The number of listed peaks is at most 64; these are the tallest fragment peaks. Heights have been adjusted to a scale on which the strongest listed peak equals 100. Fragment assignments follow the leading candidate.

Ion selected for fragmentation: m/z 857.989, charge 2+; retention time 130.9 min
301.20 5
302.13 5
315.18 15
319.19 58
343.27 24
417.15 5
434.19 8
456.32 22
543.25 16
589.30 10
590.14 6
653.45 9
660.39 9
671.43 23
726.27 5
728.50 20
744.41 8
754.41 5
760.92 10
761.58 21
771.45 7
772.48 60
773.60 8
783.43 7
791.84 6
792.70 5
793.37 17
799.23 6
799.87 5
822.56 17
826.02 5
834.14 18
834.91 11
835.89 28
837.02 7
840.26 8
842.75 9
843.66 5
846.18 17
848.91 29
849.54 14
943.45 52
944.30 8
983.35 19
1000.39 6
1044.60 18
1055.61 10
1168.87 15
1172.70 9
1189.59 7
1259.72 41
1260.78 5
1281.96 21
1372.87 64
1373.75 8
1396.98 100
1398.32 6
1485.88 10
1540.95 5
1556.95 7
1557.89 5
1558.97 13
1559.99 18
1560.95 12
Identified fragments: {"319.19": "y3 +GSR", "434.19": "y4 +D", "660.39": "y6 +LI", "943.45": "y8 +PW", "1044.60": "y9 +T", "1172.70": "y10 +Q", "1259.72": "y11 +S", "1372.87": "y12 +L", "343.27": "b1 +(+229.16)-I", "456.32": "b2 +L", "543.25": "b3 +S", "671.43": "b4 +Q", "772.48": "b5 +T", "1055.61": "b7 +PW", "1168.87": "b8 +L", "1281.96": "b9 +I", "1396.98": "b10 +D", "1540.95": "b12 +GS", "301.20": "y3-H2O", "417.15": "y4-NH3", "653.45": "b4-H2O", "754.41": "b5-H2O", "315.18": "a1", "744.41": "a5", "848.91": "precursor-H2O 2+", "773.60": "b5 13C", "944.30": "y8 13C", "1260.78": "y11 13C", "1373.75": "y12 13C"}
Call: (+229.16)-ILSQTPWLIDGSR
Conf.: 99%
Molecular formula: C75[13C]4H128N19[15N]O22
Backbone bonds with an ion: 10 of 12
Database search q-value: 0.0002
Precursor neutral mass: 1713.963 Da

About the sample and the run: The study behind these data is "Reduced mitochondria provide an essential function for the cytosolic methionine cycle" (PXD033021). The material is from Paratrimastix pyriformis. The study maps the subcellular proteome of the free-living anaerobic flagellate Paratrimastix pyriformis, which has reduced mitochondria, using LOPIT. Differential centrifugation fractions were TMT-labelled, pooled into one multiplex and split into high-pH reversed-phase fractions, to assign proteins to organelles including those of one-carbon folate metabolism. Conditions of this sample: material: cells; tmt channels: differential centrifugation subcellular fractions (LOPIT). Digestion: trypsin. Spectra were recorded on Orbitrap Fusion using CID fragmentation. Expect fragment mass errors of up to 0.5 m/z.